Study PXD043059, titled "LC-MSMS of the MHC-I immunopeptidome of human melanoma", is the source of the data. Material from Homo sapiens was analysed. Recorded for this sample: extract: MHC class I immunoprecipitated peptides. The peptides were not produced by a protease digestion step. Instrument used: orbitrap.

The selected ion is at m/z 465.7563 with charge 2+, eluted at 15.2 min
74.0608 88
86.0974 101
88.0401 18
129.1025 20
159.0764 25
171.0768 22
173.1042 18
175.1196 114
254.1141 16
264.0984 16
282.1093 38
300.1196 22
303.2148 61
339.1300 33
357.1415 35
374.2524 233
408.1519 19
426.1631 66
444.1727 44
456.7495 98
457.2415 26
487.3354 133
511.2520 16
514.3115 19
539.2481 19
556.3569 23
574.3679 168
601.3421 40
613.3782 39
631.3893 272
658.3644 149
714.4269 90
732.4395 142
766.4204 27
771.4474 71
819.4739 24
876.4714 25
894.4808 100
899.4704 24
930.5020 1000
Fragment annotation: imm L/I at 86.0974; imm D at 88.0401; b(3)-H2O at 282.1093; b(3) at 300.1196; b(4)-H2O at 339.1300; b(4) at 357.1415; y(3) at 374.2524; b(5)-H2O at 426.1631; b(5) at 444.1727; precursor-H2O++ at 456.7495; precursor-NH3++ at 457.2415; y(4) at 487.3354; b(6)-H2O at 539.2481; y(5)-H2O at 556.3569; y(5) at 574.3679; y(6)-H2O at 613.3782; y(6) at 631.3893; precursor at 930.5020
Proposed sequence: SPDGSIRKA
P(correct): 95%
PTMs: none
Calculated monoisotopic mass: 929.4930 Da
Precursor mass error: +5.4 ppm
Share of listed intensity explained: 68%
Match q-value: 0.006
Observed mass: 929.498 Da